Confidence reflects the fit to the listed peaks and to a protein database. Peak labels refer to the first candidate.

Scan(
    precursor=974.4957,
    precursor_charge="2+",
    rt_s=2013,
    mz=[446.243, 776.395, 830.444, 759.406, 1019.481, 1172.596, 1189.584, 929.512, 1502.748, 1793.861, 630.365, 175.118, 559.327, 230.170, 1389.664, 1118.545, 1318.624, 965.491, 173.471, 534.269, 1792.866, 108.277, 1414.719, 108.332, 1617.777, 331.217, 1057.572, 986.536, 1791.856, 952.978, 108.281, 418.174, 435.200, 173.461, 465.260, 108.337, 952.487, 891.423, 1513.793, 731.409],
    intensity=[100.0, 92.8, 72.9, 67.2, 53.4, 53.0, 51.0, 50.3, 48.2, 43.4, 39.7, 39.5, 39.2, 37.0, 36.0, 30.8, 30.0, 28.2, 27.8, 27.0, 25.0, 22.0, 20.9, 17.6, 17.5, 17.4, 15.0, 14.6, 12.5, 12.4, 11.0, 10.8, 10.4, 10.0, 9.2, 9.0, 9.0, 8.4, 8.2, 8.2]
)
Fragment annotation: y1 (175.118), y3 (435.200), y4 (534.269), y6 (776.395), y7 (891.423), y9 (1019.481), y10 (1118.545), y11 (1189.584), y12 (1318.624), y13 (1389.664), y14 (1502.748), y15 (1617.777), b1 (331.217), b2 (446.243), b3 (559.327), b4 (630.365), b5 (759.406), b6 (830.444), b7 (929.512), b8 (986.536), b9 (1057.572), b10 (1172.596), b12 (1414.719), b13 (1513.793), y3-NH3 (418.174), a5 (731.409), precursor-H2O^2 (965.491), cleaved tag (230.170)
Hits:
- (tmt)-TDLAEAVGADLEVMER, high, 99%
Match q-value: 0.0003
Source protein: Urease accessory protein ureG-like protein (CTHT_0002190, G0RZ97)
Precursor neutral mass: 1946.977 Da
Order not shown by the fragments: L11-E12, M14-E15

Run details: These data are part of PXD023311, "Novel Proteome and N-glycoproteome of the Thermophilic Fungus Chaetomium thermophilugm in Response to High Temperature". Taxonomy: Thermochaetoides thermophila. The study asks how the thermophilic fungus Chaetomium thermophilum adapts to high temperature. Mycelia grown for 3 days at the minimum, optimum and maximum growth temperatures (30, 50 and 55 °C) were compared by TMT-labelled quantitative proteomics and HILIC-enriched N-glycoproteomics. Sample details: strain: CGMCC 3.17990; material: mycelium; medium: CCM medium; time: 3 days growth; temperature: 30, 50 and 55 °C mixed in one TMT set; fraction: 4. The protein sample was treated with trypsin for digestion. Instrument = Q Exactive Plus; fragmentation = HCD.